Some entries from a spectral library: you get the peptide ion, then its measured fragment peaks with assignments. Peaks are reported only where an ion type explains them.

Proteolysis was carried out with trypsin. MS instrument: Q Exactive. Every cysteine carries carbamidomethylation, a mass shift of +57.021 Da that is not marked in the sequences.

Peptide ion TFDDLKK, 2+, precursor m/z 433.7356
Mz 74.06 | rel_int 568 | ann a1
Mz 84.08 | rel_int 375 | ann imm K-NH3
Mz 86.10 | rel_int 999 | ann imm L/I
Mz 88.04 | rel_int 82 | ann imm D
Mz 120.08 | rel_int 561 | ann imm F
Mz 129.10 | rel_int 659 | ann y1-H2O
Mz 130.09 | rel_int 195 | ann y1-NH3
Mz 147.11 | rel_int 363 | ann y1
Mz 201.12 | rel_int 95 | ann internal-DL-CO
Mz 221.13 | rel_int 955 | ann a2
Mz 229.12 | rel_int 69 | ann internal-DL
Mz 249.12 | rel_int 186 | ann b2
Mz 388.30 | rel_int 57 | ann y3
Mz 618.34 | rel_int 383 | ann y5
Mz 765.41 | rel_int 51 | ann y6
Estimated confidence: 90%

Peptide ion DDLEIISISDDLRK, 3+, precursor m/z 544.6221
Mz 203.07 | rel_int 359 | ann a2
Mz 231.06 | rel_int 478 | ann b2
Mz 296.20 | rel_int 137 | ann internal-IIS-H2O
Mz 314.21 | rel_int 127 | ann internal-IIS
Mz 316.15 | rel_int 45 | ann a3
Mz 344.15 | rel_int 179 | ann b3
Mz 356.22 | rel_int 206 | ann internal-LEI
Mz 367.20 | rel_int 112 | ann y6(2+)
Mz 416.30 | rel_int 470 | ann y3
Mz 467.26 | rel_int 108 | ann y8(2+)
Mz 473.19 | rel_int 135 | ann b4
Mz 523.80 | rel_int 136 | ann y9(2+)
Mz 531.33 | rel_int 191 | ann y4
Mz 646.35 | rel_int 161 | ann y5
Mz 733.39 | rel_int 826 | ann y6
Mz 846.47 | rel_int 281 | ann y7
Mz 915.49 | rel_int 44 | ann y8-H2O
Mz 933.50 | rel_int 999 | ann y8
Mz 1046.59 | rel_int 308 | ann y9
Estimated confidence: 99%

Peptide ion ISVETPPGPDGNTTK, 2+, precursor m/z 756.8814
Mz 159.11 | rel_int 39 | ann internal-SV-CO
Mz 171.11 | rel_int 25 | ann internal-TP-CO
Mz 173.13 | rel_int 36 | ann a2
Mz 183.11 | rel_int 26 | ann b2-H2O
Mz 187.11 | rel_int 98 | ann internal-SV
Mz 199.11 | rel_int 20 | ann internal-TP
Mz 201.12 | rel_int 133 | ann b2
Mz 213.09 | rel_int 97 | ann internal-PD
Mz 229.12 | rel_int 111 | ann internal-VE
Mz 231.10 | rel_int 22 | ann internal-ET
Mz 282.18 | rel_int 174 | ann b3-H2O
Mz 312.15 | rel_int 21 | ann internal-VET-H2O
Mz 316.15 | rel_int 35 | ann internal-SVE
Mz 327.13 | rel_int 128 | ann internal-GPDG
Mz 330.17 | rel_int 46 | ann internal-VET
Mz 395.20 | rel_int 27 | ann y8(2+)
Mz 417.20 | rel_int 97 | ann internal-SVET
Mz 429.24 | rel_int 40 | ann b4
Mz 443.72 | rel_int 29 | ann y9(2+)
Mz 464.22 | rel_int 85 | ann internal-PPGPD
Mz 492.24 | rel_int 126 | ann y10(2+)
Mz 492.75 | rel_int 144 | ann y10(2+) iso1
Mz 512.27 | rel_int 31 | ann b5-H2O
Mz 520.27 | rel_int 95 | ann y5
Mz 530.29 | rel_int 135 | ann b5
Mz 732.36 | rel_int 30 | ann y7
Mz 789.37 | rel_int 189 | ann y8
Mz 886.43 | rel_int 280 | ann y9
Mz 965.47 | rel_int 99 | ann y10-H2O
Mz 966.46 | rel_int 81 | ann y10-NH3
Mz 983.48 | rel_int 999 | ann y10
Mz 1084.52 | rel_int 118 | ann y11
Mz 1195.57 | rel_int 37 | ann y12-H2O
Mz 1213.58 | rel_int 41 | ann y12
Estimated confidence: 99%